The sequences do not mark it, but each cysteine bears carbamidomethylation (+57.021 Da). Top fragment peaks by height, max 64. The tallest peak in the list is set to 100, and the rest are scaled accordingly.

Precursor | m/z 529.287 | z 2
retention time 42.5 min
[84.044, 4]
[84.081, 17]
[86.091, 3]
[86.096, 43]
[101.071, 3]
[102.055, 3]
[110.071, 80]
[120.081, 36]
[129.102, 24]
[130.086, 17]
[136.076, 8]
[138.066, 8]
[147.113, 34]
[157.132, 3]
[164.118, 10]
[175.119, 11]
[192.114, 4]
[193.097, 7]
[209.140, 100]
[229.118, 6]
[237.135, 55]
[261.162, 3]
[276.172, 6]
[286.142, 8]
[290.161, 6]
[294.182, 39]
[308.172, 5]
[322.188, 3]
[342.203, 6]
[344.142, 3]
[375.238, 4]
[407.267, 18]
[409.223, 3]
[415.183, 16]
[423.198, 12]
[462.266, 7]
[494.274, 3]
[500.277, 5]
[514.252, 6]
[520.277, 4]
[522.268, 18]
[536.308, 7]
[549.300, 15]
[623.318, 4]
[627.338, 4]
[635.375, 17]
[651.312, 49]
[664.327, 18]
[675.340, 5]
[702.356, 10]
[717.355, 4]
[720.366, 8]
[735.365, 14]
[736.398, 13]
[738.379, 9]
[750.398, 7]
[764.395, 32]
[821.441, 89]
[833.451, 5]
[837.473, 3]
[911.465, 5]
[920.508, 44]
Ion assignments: imm. E-H2O (84.044), imm. K-NH3 (84.081), imm. L/I (86.096), imm. E (102.055), imm. H (110.071), imm. F (120.081), y1-H2O (129.102), y1-NH3 (130.086), y1 (147.113), a2 (209.140), internal VE (229.118), b2 (237.135), internal LF (261.162), y2-H2O (276.172), internal VAD (286.142), b3-H2O (290.161), y2 (294.182), b3 (308.172), internal VEL (342.203), y3 (407.267), internal ADVE (415.183), b4 (423.198), a5 (494.274), precursor-H2O^2 (520.277), b5 (522.268), y4 (536.308), a6 (623.318), y5 (635.375), b6 (651.312), a7 (736.398), y6 (750.398), b7 (764.395), y7 (821.441), b8 (911.465), y8 (920.508)
Top candidate: HVADVELFK
Confidence: very strong, 99%
Formula: C49H76N12O14
Theoretical neutral mass: 1056.5604 Da
Matched intensity: 82%
Backbone bonds with an ion: 8 of 8
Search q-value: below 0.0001
Source protein: Uncharacterized protein (TGME49_217680, S8EUV4)
Taxon: Toxoplasma gondii
Precursor neutral mass: 1056.559 Da
Order not shown by the fragments: none

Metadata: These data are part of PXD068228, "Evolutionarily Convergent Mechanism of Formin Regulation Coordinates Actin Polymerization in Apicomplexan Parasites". This sample is of Toxoplasma gondii ME49 origin. Conditions of this sample: strain: ME49; extract: in-gel tryptic digest. Proteolysis was carried out with trypsin. Measured on Orbitrap Eclipse.